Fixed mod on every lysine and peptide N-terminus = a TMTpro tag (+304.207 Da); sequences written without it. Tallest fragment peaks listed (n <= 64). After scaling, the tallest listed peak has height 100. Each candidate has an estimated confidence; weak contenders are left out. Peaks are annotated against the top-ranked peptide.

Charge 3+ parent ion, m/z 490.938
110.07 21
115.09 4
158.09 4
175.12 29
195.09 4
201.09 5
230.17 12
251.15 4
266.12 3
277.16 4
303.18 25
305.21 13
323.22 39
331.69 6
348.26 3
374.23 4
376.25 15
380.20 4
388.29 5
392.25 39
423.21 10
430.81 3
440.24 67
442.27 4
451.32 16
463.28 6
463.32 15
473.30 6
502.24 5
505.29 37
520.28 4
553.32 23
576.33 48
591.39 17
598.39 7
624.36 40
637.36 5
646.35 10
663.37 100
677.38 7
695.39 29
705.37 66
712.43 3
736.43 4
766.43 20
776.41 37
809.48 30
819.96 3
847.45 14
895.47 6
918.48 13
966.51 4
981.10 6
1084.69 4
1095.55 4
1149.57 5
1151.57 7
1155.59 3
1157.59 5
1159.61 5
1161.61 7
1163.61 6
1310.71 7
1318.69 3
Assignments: y1 +R 175.12, y3 +GA 303.18, y4 +H 440.24, y5 +I 553.32, y5²⁺ 277.16, y6 +A 624.36, y7 +A 695.39, y8 +A 766.43, y9 +E 895.47, y10 +A 966.51, y11 +E 1095.55, b1 +A 376.25, b2 +E 505.29, b3 +A 576.33, b4 +E 705.37, b5 +A 776.41, b6 +A 847.45, b7 +A 918.48, y1-NH3 158.09, y4-NH3 423.21, a1 348.26, a4 677.38, internal HG 195.09, internal EA 201.09, internal IH 251.15, internal HGA 266.12, immonium H 110.07, cleaved tag 305.21
Proposed peptide: AEAEAAAIHGAR
ID confidence: secure
Mods: only the fixed ones | Formula: C56[13C]7H104N18[15N]2O20 | Calculated monoisotopic mass: 1469.7911 Da | Species: Mus musculus | Residues the ladder does not order: G10-A11

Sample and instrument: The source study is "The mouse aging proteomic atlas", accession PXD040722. The sample derives from Mus musculus. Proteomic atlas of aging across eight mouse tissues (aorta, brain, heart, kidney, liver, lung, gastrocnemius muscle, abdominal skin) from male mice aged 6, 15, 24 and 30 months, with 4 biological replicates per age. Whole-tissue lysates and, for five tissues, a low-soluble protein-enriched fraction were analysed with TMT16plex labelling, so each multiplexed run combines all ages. Sample details: strain: C57BL/6J; genotype: wild type; mixed in run: ages 6, 15, 24 and 30 months. Proteins were subjected to digestion with trypsin. Run on Orbitrap Fusion Lumos.